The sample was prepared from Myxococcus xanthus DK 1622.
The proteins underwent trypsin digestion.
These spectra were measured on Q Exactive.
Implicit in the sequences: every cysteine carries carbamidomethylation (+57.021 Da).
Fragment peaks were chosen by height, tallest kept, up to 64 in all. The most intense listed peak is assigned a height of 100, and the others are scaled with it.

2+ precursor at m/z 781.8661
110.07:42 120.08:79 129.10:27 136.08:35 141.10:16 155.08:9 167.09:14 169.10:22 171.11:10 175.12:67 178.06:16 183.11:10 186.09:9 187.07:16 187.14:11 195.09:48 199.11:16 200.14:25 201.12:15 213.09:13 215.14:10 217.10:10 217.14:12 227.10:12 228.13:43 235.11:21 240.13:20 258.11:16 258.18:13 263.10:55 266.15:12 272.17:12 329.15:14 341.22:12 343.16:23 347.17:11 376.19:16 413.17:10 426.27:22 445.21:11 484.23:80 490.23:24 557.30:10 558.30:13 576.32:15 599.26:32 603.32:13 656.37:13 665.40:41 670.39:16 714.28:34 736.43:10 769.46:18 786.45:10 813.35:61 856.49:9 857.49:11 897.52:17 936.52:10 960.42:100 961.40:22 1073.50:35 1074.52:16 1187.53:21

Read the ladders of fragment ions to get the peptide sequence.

The neutral mass is 1561.718 Da for the 2+ precursor at m/z 781.8661.

Start at 19.018 (water plus a proton) and follow the y series from the C-terminus:
y1 175.12: +156.10 = R
y3 347.17: +172.05 = a gap that fits D + G (order open)
y4 484.23: +137.06 = H
y5 599.26: +115.03 = D
y6 714.28: +115.02 = D
y7 813.35: +99.07 = V
y8 960.42: +147.07 = F
y9 1073.50: +113.08 = L/I
y10 1187.53: +114.03 = N
Final y -> MH+: 375.19 = a gap (residues unknown)

b series read N-terminus first; origin at a proton (1.007):
b2 263.10: +262.09 = a gap that fits D + F, or M + M (order open)
b3 376.19: +113.09 = L/I
b4 490.23: +114.04 = N
b5 603.32: +113.09 = L/I

Together the steps give [262.09 Da]LNLFVDDH[172.05 Da]R, with each open stretch written as its mass. Leu and Ile weigh the same, so both are written L.

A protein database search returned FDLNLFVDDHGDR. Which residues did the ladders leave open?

Gap 262.09 -> FD (262.095)
Gap 172.05 -> GD (172.048)
Total: 1561.716 Da calculated, 1561.718 Da from the precursor.

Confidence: near certain, 99%
Peak identities:
imm H: 110.07
imm F: 120.08
int. HG-CO: 167.09
y1: 175.12
int. HG: 195.09
int. LN-CO: 200.14
int. LN: 228.13
a2: 235.11
b2: 263.10
int. LNL: 341.22
int. DLN: 343.16
y3: 347.17
b3: 376.19
y4: 484.23
b4: 490.23
y5: 599.26
b5: 603.32
y6: 714.28
y7: 813.35
y8: 960.42
y9: 1073.50
y10: 1187.53